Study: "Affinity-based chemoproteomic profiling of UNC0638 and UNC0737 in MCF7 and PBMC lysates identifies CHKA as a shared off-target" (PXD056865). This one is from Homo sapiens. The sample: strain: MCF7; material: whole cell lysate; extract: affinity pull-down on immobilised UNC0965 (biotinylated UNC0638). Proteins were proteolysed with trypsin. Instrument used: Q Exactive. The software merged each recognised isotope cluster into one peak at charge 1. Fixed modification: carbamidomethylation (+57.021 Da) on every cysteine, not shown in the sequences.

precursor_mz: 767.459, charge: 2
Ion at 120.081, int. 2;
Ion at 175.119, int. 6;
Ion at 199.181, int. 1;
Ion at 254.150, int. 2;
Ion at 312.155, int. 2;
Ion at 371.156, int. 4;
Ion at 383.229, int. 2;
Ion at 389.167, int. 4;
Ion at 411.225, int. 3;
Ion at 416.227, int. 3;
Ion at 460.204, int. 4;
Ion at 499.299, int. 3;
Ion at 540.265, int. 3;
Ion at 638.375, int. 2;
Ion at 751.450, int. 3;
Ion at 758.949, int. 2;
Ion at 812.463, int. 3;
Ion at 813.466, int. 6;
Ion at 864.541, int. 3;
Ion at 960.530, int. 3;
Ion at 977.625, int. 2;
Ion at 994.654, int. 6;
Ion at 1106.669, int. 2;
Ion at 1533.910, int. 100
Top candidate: [Gln->pyro-Glu]-QSLVELLIRPVQR (90%)
Modified residues: cyclisation to pyroglutamate on the N-terminus
Calculated monoisotopic mass: 1532.9039 Da
Share of listed intensity explained: 80%
Cleavages seen: 5 of 12
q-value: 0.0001
Precursor neutral mass: 1532.903 Da
Order not fixed by the main ion series: Q1-L3, L6-R9, P10-Q12
Peak annotations: 175.119 [y1], 312.155 [b3], 383.229 [a4], 411.225 [b4], 499.299 [y4], 540.265 [b5], 638.375 [y5-17], 751.450 [y6-17], 758.949 [p-17^2], 864.541 [y7-17], 977.625 [y8-17], 994.654 [y8], 1106.669 [y9-17], 1533.910 [p]